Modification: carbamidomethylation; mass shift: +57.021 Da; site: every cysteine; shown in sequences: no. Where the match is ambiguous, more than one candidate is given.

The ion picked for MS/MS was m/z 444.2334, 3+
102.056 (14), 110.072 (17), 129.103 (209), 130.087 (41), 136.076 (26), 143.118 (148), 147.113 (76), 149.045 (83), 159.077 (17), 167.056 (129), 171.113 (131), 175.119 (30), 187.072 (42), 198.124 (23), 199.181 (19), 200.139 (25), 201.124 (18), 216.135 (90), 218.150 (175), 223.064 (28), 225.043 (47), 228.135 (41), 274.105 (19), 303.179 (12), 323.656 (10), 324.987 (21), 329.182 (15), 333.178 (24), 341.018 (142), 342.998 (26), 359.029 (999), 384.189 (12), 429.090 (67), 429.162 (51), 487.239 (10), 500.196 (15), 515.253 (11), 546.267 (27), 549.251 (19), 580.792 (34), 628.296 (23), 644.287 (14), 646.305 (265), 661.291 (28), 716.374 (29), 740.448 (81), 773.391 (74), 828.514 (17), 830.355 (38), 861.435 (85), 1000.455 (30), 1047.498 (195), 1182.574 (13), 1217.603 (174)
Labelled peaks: y1 = 147.113 | y2 = 218.150 | y3 = 333.178 | y5 = 549.251 | y6 = 646.305 | y6^2+ = 323.656 | y8 = 861.435 | y10 = 1047.498 | y11^2+ = 580.792 | y12 = 1217.603 | b2 = 171.113 | y1-H2O = 129.103 | y1-NH3 = 130.087 | y2-H2O = 200.139 | y2-NH3 = 201.124 | y6-H2O = 628.296 | a2 = 143.118 | internal GLG = 228.135 | internal GES = 274.105 | internal PSED = 429.162 | internal PSEDA = 500.196 | imm(E) = 102.056
Best match: LGLGESKPSEDAK, 99%
Elemental formula: C56H95N15O22; Monoisotopic mass: 1329.6776 Da; Precursor mass error: +0.6 ppm; Bond coverage: 9 of 12; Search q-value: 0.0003; Protein match: ubiquitinyl hydrolase 1 (SMACR_02643, A0A8S9A397); Residues: 824-836; Taxon: Sordaria macrospora; Neutral mass: 1329.678 Da

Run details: The sample under study is from Sordaria macrospora. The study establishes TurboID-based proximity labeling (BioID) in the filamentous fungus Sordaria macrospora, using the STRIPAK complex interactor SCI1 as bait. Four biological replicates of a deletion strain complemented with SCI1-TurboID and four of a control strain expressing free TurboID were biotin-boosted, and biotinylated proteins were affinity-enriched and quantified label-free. Mycelium ground in liquid nitrogen, lysed, SDS-denatured; biotinylated proteins enriched on Strep-Tactin Sepharose, short SDS-PAGE, in-gel trypsin digest, C18 StageTips; nanoLC C18 50 cm, Q Exactive HF, HCD, label-free quantification (MaxQuant). The sample: material: mycelium; medium: Sordaria Westergaard's medium with 50 nM biotin and 40 mg/L arginine; time: 4 days growth; treatment: biotin boost 10 µM, 30 min; extract: biotin affinity purification (Strep-Tactin). The proteins underwent trypsin digestion. Spectra from Q Exactive HF. Fragment peaks have been charge-reduced to 1+ wherever their charge could be determined.